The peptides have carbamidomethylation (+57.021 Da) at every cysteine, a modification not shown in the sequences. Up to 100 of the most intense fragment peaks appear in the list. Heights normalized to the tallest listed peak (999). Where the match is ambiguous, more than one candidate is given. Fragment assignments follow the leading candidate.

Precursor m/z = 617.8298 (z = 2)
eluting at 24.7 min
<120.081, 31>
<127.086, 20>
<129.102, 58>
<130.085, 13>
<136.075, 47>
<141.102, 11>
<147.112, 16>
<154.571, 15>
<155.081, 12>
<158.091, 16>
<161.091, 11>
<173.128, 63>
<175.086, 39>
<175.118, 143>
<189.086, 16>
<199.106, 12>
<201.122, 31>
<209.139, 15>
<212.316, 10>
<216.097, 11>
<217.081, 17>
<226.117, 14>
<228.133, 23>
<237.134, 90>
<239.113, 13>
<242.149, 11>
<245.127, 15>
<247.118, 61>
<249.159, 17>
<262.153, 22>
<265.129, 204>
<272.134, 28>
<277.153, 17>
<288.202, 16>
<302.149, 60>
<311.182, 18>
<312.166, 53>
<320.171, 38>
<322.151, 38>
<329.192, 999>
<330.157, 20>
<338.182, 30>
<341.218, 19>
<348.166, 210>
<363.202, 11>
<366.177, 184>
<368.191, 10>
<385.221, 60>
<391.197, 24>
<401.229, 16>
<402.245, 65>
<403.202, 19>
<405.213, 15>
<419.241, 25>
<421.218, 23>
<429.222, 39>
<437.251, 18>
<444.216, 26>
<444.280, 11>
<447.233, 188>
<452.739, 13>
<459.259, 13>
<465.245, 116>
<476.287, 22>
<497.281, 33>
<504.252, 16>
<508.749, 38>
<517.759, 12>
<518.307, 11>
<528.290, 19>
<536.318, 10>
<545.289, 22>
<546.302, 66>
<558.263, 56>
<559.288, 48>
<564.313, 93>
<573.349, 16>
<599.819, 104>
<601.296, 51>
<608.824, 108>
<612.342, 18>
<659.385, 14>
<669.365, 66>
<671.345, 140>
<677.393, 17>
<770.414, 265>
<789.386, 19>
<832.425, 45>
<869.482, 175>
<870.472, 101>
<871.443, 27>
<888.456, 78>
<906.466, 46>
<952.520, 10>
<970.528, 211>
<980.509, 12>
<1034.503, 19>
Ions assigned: y1 +R (175.118), y3 +PG (329.192), y4 +D (444.216), y5 +N (558.263), y6 +L (671.345), y7 +V (770.414), y8 +V (869.482), y9 +T (970.528), b2 +(fo)-VH (265.129), b3 +T (366.177), b4 +V (465.245), b5 +V (564.313), b6 +L (677.393), b8 +ND (906.466), y1-NH3 (158.091), y3-H2O (311.182), y3-NH3 (312.166), y9-H2O (952.520), y10-H2O++ (545.289), b2-H2O (247.118), b3-H2O (348.166), b4-H2O (447.233), b5-H2O (546.302), b6-H2O (659.385), b8-H2O (888.456), a2 (237.134), a3 (338.182), a4 (437.251), a5 (536.318), p-H2O++ (608.824), internal-PG-CO (127.086), internal-PG (155.081), internal-TV-CO (173.128), internal-TV (201.122), internal-LN (228.133), internal-HT (239.113)
Sequences that fit: {"(fo)-VHTVVLNDPGR": "90%"}
Modified residues: formylation on the N-terminus | Precursor error: -1.2 ppm | Bond coverage: 8 of 10 | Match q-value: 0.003 | Protein match: Photosystem II CP47 reaction center protein (psbB, P56777) | Organism: Arabidopsis thaliana | Measured neutral mass: 1233.645 Da | Residues whose order the peaks leave open: V1-H2, P9-G10

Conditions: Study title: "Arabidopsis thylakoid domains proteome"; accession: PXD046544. Sample from Arabidopsis thaliana. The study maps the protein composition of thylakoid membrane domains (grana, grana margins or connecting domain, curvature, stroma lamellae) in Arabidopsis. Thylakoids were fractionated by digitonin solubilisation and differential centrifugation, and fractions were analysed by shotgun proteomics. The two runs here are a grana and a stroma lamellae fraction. Experimental condition: strain: Col-0; genotype: wild type; material: thylakoid grana fraction. Proteolysis was carried out with trypsin. Precursors were fragmented using HCD; instrument: Q Exactive.